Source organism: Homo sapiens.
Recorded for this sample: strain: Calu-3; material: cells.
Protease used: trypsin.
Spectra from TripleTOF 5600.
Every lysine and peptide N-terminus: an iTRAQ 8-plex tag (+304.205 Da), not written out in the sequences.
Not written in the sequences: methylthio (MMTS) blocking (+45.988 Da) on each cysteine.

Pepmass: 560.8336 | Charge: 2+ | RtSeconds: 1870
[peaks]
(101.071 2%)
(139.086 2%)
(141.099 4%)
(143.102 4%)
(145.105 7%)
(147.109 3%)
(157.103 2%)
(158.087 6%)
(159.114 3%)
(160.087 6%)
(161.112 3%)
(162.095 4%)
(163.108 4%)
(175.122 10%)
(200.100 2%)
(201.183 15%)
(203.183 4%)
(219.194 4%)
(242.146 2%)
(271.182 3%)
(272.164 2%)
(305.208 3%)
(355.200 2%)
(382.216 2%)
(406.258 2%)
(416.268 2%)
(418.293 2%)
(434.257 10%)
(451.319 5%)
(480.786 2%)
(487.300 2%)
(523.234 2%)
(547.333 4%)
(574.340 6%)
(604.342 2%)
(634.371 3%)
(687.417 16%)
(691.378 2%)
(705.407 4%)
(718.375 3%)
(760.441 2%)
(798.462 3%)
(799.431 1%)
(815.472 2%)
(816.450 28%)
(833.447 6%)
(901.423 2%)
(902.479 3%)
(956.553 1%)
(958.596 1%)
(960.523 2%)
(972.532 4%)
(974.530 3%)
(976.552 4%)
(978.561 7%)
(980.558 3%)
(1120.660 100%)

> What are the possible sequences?
EISAQIR - 0.95

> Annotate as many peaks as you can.
101.071: Q immonium, 175.122: y1, 271.182: y2-NH3, 272.164: internal ISA, 406.258: a1, 416.268: y3, 434.257: b1, 487.300: y4, 547.333: b2, 574.340: y5, 634.371: b3, 687.417: y6, 705.407: b4, 815.472: b5-H2O, 816.450: b5-NH3, 1120.660: precursor

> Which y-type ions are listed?
y1, y3, y4, y5 and y6.